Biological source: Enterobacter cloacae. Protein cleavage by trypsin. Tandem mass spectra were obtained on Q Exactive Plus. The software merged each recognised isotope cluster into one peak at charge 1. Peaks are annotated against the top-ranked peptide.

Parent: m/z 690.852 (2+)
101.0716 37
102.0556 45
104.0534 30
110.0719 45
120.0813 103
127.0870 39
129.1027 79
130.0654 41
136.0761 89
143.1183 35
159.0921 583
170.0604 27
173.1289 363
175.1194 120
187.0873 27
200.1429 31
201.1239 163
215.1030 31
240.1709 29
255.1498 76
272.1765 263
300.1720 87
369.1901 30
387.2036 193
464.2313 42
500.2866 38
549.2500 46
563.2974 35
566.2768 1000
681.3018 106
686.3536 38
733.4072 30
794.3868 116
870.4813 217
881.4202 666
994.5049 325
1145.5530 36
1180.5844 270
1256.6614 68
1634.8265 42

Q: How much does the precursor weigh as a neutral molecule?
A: 1379.689 Da, calculated as (m/z − 1.00728) × 2.

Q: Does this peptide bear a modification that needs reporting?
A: No reportable modification.

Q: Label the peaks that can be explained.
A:
ion	m/z
y1 +R	175.1194
y4 +PYM	566.2768
y5 +D	681.3018
y6 +L	794.3868
y7 +S	881.4202
y8 +L	994.5049
y9 +W	1180.5844
b2 +TV	201.1239
b3 +W	387.2036
b4 +L	500.2866
y4-NH3	549.2500
b3-H2O	369.1901
a2	173.1289
int. WL-CO	272.1765
int. WL	300.1720
immonium M	104.0534
immonium Y	136.0761
immonium W	159.0921

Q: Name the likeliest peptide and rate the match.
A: {"TVWLSLDPYMR": "confident, 99%"}

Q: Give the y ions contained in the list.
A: y1, y4, y5, y6, y7, y8 and y9.

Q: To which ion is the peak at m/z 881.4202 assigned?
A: m/z 881.4202 is labelled y7, which refers to the last 7 residues (SLDPYMR), charge 1+.